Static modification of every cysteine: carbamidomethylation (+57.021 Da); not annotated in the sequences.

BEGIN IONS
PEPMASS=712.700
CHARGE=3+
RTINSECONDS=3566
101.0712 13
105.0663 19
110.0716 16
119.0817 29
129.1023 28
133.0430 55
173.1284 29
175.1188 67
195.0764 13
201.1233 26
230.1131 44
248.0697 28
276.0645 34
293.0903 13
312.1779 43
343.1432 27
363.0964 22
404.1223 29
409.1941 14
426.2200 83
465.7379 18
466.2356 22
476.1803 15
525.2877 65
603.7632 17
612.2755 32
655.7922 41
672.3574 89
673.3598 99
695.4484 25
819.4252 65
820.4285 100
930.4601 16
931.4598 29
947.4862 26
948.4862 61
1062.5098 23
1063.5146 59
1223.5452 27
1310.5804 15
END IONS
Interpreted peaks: none
Best candidate: none found
Measured neutral mass: 2135.078 Da

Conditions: The proteins underwent trypsin digestion. The instrument was Q Exactive HF, and the fragmentation method was HCD.